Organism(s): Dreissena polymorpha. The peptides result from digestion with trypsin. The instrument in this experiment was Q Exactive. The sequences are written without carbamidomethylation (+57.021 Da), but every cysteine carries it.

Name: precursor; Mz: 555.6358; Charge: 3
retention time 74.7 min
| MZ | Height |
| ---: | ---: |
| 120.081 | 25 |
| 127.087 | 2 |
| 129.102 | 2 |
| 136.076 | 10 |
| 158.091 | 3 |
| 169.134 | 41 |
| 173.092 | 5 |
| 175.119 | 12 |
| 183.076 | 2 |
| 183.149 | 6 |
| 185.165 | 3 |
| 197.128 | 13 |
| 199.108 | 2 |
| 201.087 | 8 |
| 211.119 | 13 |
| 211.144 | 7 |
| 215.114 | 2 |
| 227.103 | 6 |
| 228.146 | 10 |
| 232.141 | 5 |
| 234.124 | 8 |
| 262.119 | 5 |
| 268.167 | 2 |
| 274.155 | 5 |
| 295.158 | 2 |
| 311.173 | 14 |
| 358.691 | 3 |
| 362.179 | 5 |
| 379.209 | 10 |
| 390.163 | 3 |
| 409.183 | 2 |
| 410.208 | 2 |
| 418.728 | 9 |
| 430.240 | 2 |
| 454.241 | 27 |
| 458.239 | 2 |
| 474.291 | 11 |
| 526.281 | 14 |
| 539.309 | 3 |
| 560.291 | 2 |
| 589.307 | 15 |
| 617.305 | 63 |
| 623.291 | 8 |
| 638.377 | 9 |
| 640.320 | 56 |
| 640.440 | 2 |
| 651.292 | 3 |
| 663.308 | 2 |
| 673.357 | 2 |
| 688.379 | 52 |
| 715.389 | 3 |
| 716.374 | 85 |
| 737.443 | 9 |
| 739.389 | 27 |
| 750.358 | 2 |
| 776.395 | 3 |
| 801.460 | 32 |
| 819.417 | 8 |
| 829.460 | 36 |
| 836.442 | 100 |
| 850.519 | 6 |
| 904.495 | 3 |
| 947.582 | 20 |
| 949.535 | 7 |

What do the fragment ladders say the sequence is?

With a charge of 3+, the precursor at m/z 555.6358 amounts to 1663.886 Da as a neutral molecule.

y ladder (C-terminus first), start = water + proton (19.018):
y1 175.119: +156.101 = R
y2 232.141: +57.022 = G
y3 379.209: +147.068 = F
y4 526.281: +147.072 = F
y5 640.320: +114.039 = N
y6 739.389: +99.069 = V
y7 836.442: +97.053 = P
y8 949.535: +113.093 = L/I
Last y -> MH+ (whole peptide): 715.36 = an open gap

b series, read from the N-terminus, beginning at a proton (1.007):
b2 228.146: +227.139 = perhaps A + R, or L/I + N, or Q + V (order unknown)
b4 454.241: +226.095 = perhaps E + P (order unknown)
b5 617.305: +163.064 = Y
b6 716.374: +99.069 = V
b7 829.460: +113.086 = L/I

That gives {227.139}{226.095}YVLPVNFFGR; these steps do not settle the rest. Read L as L or I.

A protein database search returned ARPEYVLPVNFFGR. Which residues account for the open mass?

The gap of 227.139 is AR, calculated 227.138.
The gap of 226.095 is PE, calculated 226.095.
Whole peptide: calculated 1663.883 Da, measured 1663.886.

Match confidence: 99%
Ion assignments:
mz,ion
120.081,imm(F)
136.076,imm(Y)
158.091,y1-NH3
169.134,internal PV-CO
175.119,y1
183.149,internal LP-CO
197.128,internal PV
199.108,internal PE-CO
211.119,b2-NH3
211.144,internal LP
215.114,y2-NH3
227.103,internal PE
228.146,b2
232.141,y2
234.124,internal NF-CO
262.119,internal NF
311.173,internal PVN
358.691,b6²⁺
362.179,y3-NH3
379.209,y3
410.208,y7-NH3²⁺
418.728,y7²⁺
454.241,b4
458.239,internal PVNF
526.281,y4
589.307,a5
617.305,b5
623.291,y5-NH3
640.320,y5
688.379,a6
716.374,b6
739.389,y6
801.460,a7
819.417,y7-NH3
829.460,b7
836.442,y7
949.535,y8